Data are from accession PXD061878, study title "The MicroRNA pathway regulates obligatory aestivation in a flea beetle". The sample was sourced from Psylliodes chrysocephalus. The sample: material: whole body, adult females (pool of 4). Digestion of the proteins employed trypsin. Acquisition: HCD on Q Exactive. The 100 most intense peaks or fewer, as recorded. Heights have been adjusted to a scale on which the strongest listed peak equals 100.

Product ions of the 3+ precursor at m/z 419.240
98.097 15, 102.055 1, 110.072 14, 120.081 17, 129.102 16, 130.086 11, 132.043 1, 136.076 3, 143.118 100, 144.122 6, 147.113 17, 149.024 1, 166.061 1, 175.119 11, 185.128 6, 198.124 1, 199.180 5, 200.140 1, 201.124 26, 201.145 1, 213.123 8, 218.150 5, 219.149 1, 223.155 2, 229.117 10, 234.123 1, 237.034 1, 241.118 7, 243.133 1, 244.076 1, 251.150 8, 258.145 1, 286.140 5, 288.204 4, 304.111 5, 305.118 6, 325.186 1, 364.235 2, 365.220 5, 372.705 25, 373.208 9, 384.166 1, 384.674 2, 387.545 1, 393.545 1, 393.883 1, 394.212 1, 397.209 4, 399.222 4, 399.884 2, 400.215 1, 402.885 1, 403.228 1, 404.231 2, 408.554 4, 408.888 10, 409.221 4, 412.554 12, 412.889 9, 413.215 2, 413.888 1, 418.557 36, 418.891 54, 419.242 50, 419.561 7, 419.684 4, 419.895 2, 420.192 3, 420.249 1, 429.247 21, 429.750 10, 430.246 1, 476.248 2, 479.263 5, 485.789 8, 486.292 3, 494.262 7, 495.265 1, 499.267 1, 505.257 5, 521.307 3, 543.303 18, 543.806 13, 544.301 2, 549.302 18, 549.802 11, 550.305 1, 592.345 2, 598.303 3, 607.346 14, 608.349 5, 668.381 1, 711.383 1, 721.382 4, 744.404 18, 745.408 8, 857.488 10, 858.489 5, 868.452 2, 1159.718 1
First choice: (cam)-IDILHLEFAK (90%)
Monoisotopic mass: 1254.6972 Da | Explained intensity: 61% | Backbone bonds with an ion: 9 of 9 | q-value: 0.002 | Protein: Alpha-actinin, sarcomeric (PSYICH_LOCUS5733, A0A9P0CRR4) | Protein positions: 500-509 | Organism: Psylliodes chrysocephalus | Precursor neutral mass: 1254.698 Da
Explained peaks: {"147.113": "y1", "218.150": "y2", "365.220": "y3", "494.262": "y4", "607.346": "y5", "744.404": "y6", "372.705": "y6²⁺", "857.488": "y7", "429.247": "y7²⁺", "485.789": "y8²⁺", "543.303": "y9²⁺", "286.140": "b2", "399.222": "b3", "325.186": "b5²⁺", "129.102": "y1-H2O", "130.086": "y1-NH3", "200.140": "y2-H2O", "201.124": "y2-NH3", "476.248": "y4-H2O", "143.118": "a1", "258.145": "a2", "419.242": "precursor³⁺", "223.155": "internal LH-CO", "229.117": "internal DI", "243.133": "internal LE", "251.150": "internal LH", "364.235": "internal ILH", "479.263": "internal DILH", "102.055": "imm(E)", "110.072": "imm(H)", "120.081": "imm(F)", "144.122": "a1+i", "373.208": "y6²⁺+i", "429.750": "y7²⁺+i", "486.292": "y8²⁺+i", "495.265": "y4+i", "543.806": "y9²⁺+i", "608.349": "y5+i", "745.408": "y6+i", "858.489": "y7+i"}